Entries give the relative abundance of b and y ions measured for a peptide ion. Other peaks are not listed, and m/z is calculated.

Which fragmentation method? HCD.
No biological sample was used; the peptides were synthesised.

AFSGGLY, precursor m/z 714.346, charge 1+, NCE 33
182.081 83 y1
219.113 88 b2
295.165 100 y2
306.145 35 b3
420.188 82 b5
496.240 23 y5
533.272 47 b6

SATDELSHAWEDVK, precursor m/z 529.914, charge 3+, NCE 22
159.076 16 b2
246.181 9 y2
260.124 2 b3
486.233 2 y8++
542.775 2 y9++
607.296 5 y10++
664.810 17 y11++
671.781 1 b12++
715.333 100 y12++
747.367 1 y6
750.852 5 y13++

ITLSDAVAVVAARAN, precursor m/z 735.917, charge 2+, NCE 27
133.061 2 y1
204.098 3 y2
215.139 18 b2
328.223 2 b3
360.199 10 y3
415.255 5 b4
431.236 19 y4
502.273 37 y5
530.282 7 b5
601.342 61 y6
628.852 2 y13++
634.372 3 b13++
669.891 2 b14++
700.410 51 y7
771.447 100 y8
870.516 40 y9
941.553 18 y10
969.562 2 b10
1040.599 1 b11
1056.580 16 y11
1143.612 26 y12
1256.696 13 y13
1267.737 2 b13
1357.743 2 y14

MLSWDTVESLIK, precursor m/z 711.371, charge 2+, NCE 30
147.113 7 y1
245.132 42 b2
260.197 7 y2
332.164 20 b3
373.281 4 y3
460.313 14 y4
545.793 2 y9++
589.356 16 y5
633.270 1 b5
688.424 12 y6
789.472 29 y7
904.499 65 y8
1090.578 35 y9
1177.610 100 y10
1290.694 10 y11

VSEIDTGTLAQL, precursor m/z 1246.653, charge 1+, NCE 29
187.108 9 b2
260.160 60 y2
316.150 64 b3
331.198 36 y3
429.234 51 b4
544.261 60 b5
545.329 13 y5
602.351 21 y6
645.309 45 b6
702.330 36 b7
703.398 34 y7
803.378 100 b8
818.425 13 y8
916.462 70 b9
931.509 6 y9
987.499 68 b10
1115.558 23 b11

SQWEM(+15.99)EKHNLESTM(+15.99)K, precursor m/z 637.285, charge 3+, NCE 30
147.113 13 y1
216.098 100 b2
294.148 2 y2
395.196 3 y3
402.177 9 b3
482.228 15 y4
488.232 10 y8++
552.279 11 y9++
593.751 11 b9++
611.271 14 y5
650.293 3 b10++
690.318 23 y11++
714.814 3 b11++
724.355 9 y6
754.840 24 y12++
838.398 11 y7
847.879 97 y13++
882.372 2 b14++
975.456 11 y8
1103.551 3 y9

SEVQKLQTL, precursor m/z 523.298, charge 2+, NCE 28
132.102 12 y1
217.082 100 b2
233.150 38 y2
316.150 15 b3
343.198 7 b6++
361.208 4 y3
365.727 1 y6++
407.227 3 b7++
415.261 18 y7++
444.209 6 b4
457.751 3 b8++
474.292 2 y4
572.304 4 b5
602.387 29 y5
685.388 12 b6
730.446 43 y6
813.446 23 b7
829.514 49 y7
914.494 7 b8

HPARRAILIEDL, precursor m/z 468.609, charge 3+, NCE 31
132.102 25 y1
235.119 3 b2
247.129 16 y2
401.743 3 b7++
458.285 24 b8++
514.827 24 b9++
579.349 53 b10++
633.880 17 y11++
636.862 100 b11++